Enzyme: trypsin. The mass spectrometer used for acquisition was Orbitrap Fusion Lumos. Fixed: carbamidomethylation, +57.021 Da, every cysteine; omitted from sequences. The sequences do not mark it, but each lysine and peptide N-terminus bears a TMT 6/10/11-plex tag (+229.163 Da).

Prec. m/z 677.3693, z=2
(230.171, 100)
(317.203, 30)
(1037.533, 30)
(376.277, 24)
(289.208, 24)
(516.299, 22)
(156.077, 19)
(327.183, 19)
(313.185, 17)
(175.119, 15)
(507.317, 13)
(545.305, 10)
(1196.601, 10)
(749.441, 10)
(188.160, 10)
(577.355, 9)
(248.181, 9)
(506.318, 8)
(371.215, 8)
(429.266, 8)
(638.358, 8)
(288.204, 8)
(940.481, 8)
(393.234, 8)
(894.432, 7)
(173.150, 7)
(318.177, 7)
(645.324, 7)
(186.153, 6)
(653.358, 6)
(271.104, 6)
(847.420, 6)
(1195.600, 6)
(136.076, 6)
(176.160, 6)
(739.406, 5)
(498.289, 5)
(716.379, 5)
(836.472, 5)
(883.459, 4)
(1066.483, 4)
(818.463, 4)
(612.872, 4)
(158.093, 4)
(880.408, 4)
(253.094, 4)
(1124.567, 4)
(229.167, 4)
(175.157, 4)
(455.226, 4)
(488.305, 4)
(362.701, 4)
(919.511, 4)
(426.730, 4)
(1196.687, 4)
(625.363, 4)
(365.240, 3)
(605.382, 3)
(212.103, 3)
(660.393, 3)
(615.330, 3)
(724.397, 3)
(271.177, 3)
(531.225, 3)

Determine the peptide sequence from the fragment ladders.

Precursor neutral mass is 1352.724 Da (m/z 677.3693, charge state 2+).

y ions in order from the C-terminus, measured from water plus a proton (19.018):
y1 376.277: +357.259 = K(+229.16)
y2 507.317: +131.040 = M
y3 638.358: +131.041 = M
y4 739.406: +101.048 = T
y6 883.459: +144.053 = maybe G + S; order not shown
y7 940.481: +57.022 = G
y8 1037.533: +97.052 = P
Step from the final y ion to the whole peptide (MH+): 316.20 = S with the terminal +229.16

b ions, from the N-terminus, starting at a proton (1.007):
b1 317.203: +316.196 = S with the terminal +229.16
b(n) 615.330: +298.127 = an unread stretch
b(n) 716.379: +101.049 = T
b(n) 847.420: +131.041 = M
MH+ minus water minus the last b ion: 488.30 = maybe K(+229.16) + M; order not shown

These steps get as far as SPG[gap 144.053]TMMK, leaving the gaps open.

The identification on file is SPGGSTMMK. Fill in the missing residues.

GS accounts for the 144.053 gap (calc. 144.053).
Total: 1352.720 Da calculated, 1352.724 Da from the precursor.

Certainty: 99%
Explained peaks:
376.28 → y1+
507.32 → y2+
638.36 → y3+
739.41 → y4+
883.46 → y6+
940.48 → y7+
1037.53 → y8+
317.20 → b1+
615.33 → b5+
716.38 → b6+
847.42 → b7+
289.21 → a1+
212.10 → internal PGG
531.23 → internal PGGSTM
230.17 → cleaved tag
Likely co-fragmented peptide: QASHAQLGDAYDQEIR/3 at m/z 677.68, with y1+ 175.12, y2+ 288.20, b2+ 429.27, b3+ 516.30, y4+ 545.31, b4+ 653.36, b5+ 724.40, y7+ 894.43, y9+ 1066.48